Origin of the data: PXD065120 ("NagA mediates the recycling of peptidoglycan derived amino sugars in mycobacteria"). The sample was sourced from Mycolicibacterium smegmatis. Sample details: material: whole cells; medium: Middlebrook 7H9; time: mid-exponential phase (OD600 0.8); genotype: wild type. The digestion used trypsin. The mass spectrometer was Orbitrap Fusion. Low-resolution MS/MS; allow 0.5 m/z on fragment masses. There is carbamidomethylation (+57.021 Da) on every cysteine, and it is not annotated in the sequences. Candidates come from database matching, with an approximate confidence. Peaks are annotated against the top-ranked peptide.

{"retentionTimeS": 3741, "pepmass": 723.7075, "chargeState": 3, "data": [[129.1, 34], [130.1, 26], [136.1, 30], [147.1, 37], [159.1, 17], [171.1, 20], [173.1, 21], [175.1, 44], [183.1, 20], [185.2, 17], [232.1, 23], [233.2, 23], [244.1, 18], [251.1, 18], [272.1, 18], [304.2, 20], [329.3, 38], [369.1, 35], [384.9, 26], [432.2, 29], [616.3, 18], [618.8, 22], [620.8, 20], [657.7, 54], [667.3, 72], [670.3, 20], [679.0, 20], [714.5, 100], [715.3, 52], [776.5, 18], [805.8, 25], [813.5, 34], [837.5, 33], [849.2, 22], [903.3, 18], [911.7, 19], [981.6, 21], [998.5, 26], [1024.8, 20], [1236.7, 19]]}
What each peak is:
175.1,y1
432.2,y4
329.3,y6++
714.5,y7
813.5,y8
998.5,y10
620.8,y12++
272.1,b3
679.0,b12++
805.8,b15++
183.1,b2-H2O
244.1,a3
173.1,a2 or y3++
670.3,b12-NH3++ or b12-H2O++
715.3,y7 iso1
Candidates, best first:
- EAAMLREQLENAVGPQSGLR	firm
Modifications: none
Elemental formula: C90H153N29O31S
Precursor mass error: -0.1 ppm
Intensity explained: 42%
Backbone bonds with an ion: 9 of 19
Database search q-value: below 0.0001
From protein: Proteasome-associated ATPase (mpa, A0QZ54)
Protein positions: 36-55
Species: Mycolicibacterium smegmatis
Observed mass: 2168.101 Da
Residues whose order the peaks leave open: E1-A3, M4-Q8, L9-E10, N11-A12, S17-L19